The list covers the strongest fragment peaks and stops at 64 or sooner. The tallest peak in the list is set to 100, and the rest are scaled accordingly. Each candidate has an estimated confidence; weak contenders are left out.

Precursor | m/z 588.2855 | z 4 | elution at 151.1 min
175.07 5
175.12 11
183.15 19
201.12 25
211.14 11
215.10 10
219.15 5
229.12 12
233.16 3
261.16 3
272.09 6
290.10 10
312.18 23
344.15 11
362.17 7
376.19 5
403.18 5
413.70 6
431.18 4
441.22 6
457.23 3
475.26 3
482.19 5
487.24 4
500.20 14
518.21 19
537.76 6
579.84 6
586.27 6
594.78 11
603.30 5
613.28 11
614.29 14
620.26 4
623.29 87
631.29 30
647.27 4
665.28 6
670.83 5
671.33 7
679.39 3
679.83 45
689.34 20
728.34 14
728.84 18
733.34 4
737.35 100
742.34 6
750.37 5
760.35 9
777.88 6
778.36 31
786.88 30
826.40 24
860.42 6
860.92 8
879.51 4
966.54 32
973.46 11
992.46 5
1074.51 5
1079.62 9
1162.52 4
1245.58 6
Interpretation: SSDLDLFVDIGNTFHTFEHR
Estimated probability: 99%
Elemental formula: C105H152N28O34; Calculated monoisotopic mass: 2349.1026 Da; Error: +4.4 ppm; Intensity explained: 85%; Bond coverage: 17 of 19; Protein match: Terminal uridylyltransferase Tailor (Tailor, Q9VI58); Protein's organism: Drosophila melanogaster; Stretches of unproven order: T16-F17
Peak assignments:
175.07 5 b2
175.12 11 y1
183.15 19 unassigned
201.12 25 DL-CO internal
211.14 11 unassigned
215.10 10 VD internal
219.15 5 unassigned
229.12 12 DL internal
233.16 3 LF-CO internal
261.16 3 LF internal
272.09 6 b3-H2O
290.10 10 b3
312.18 23 y2
344.15 11 DLD internal
362.17 7 FVD internal
376.19 5 DLF internal
403.18 5 b4
413.70 6 y6^2
431.18 4 SDLD internal
441.22 6 y3
457.23 3 DLDL internal
475.26 3 DLFV internal
482.19 5 unassigned
487.24 4 y7^2
500.20 14 b5-H2O
518.21 19 b5
537.76 6 y8^2
579.84 6 unassigned
586.27 6 y9-NH3^2
594.78 11 y9^2
603.30 5 a6
613.28 11 b6-H2O
614.29 14 y10-H2O^2
620.26 4 unassigned
623.29 87 y10^2
631.29 30 b6
647.27 4 unassigned
665.28 6 unassigned
670.83 5 y11-H2O^2
671.33 7 y5-H2O
679.39 3 unassigned
679.83 45 y11^2
689.34 20 y5
728.34 14 y12-H2O^2
728.84 18 y12-NH3^2
733.34 4 unassigned
737.35 100 y12^2
742.34 6 unassigned
750.37 5 a7
760.35 9 b7-H2O
777.88 6 y13-H2O^2
778.36 31 b7
786.88 30 y13^2
826.40 24 y6
860.42 6 y14^2
860.92 8 y14^2 iso1
879.51 4 unassigned
966.54 32 unassigned
973.46 11 y7
992.46 5 b9
1074.51 5 y8
1079.62 9 unassigned
1162.52 4 unassigned
1245.58 6 y10

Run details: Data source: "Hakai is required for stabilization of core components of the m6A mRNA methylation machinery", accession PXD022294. Sample species: Drosophila melanogaster. Sample details: strain: S2R+; material: cells; silac mix: Hakai knockdown (heavy) vs lacZ control knockdown (light), forward. The digest was prepared with trypsin. The instrument in this experiment was Q Exactive Plus; ions were fragmented by HCD.